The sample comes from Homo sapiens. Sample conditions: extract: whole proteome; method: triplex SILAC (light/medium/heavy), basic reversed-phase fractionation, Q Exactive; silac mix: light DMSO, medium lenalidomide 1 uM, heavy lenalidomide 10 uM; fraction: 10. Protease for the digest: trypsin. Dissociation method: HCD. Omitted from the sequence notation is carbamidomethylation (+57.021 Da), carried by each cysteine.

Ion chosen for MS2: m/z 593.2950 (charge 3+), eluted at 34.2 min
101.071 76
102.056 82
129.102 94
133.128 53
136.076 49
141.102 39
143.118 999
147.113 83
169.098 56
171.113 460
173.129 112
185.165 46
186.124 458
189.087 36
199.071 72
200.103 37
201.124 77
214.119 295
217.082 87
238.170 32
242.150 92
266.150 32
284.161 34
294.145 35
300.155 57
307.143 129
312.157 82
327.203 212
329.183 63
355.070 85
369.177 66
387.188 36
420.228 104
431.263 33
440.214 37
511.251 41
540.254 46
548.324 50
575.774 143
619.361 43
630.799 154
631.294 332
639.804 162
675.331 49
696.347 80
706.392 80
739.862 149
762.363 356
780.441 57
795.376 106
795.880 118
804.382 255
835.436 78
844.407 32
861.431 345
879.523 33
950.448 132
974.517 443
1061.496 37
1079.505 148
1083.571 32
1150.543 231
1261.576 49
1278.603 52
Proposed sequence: AVESIQAEDESAKLCK
Estimated confidence: very high
Modifications: only the fixed ones | Mass error: +3.8 ppm | Explained intensity: 62% | Protein match: E3 ubiquitin-protein transferase MAEA (MAEA, Q7L5Y9) | Species: Homo sapiens | Neutral mass: 1776.863 Da
Marked peaks:
101.071 76 Q immonium
102.056 82 E immonium
129.102 94 y1-H2O
133.128 53 unknown
136.076 49 unknown
141.102 39 unknown
143.118 999 a2
147.113 83 y1
169.098 56 unknown
171.113 460 b2
173.129 112 internal-SI-CO
185.165 46 unknown
186.124 458 unknown
189.087 36 internal-ES-CO
199.071 72 internal-ES-H2O
200.103 37 internal-QA
201.124 77 internal-SI
214.119 295 unknown
217.082 87 internal-ES
238.170 32 unknown
242.150 92 internal-IQ
266.150 32 y4-NH3++
284.161 34 unknown
294.145 35 unknown
300.155 57 b3
307.143 129 y2
312.157 82 unknown
327.203 212 unknown
329.183 63 internal-SIQ
355.070 85 unknown
369.177 66 b4-H2O
387.188 36 b4
420.228 104 y3
431.263 33 unknown
440.214 37 unknown
511.251 41 unknown
540.254 46 y9++
548.324 50 y4
575.774 143 y10++
619.361 43 y5
630.799 154 y11-H2O++
631.294 332 y11-NH3++
639.804 162 y11++
675.331 49 unknown
696.347 80 y12++
706.392 80 y6
739.862 149 y13++
762.363 356 unknown
780.441 57 unknown
795.376 106 y14-H2O++
795.880 118 y14-H2O++ iso1
804.382 255 y14++
835.436 78 y7
844.407 32 unknown
861.431 345 unknown
879.523 33 unknown
950.448 132 unknown
974.517 443 unknown
1061.496 37 y9-H2O
1079.505 148 y9
1083.571 32 unknown
1150.543 231 y10
1261.576 49 y11-NH3
1278.603 52 y11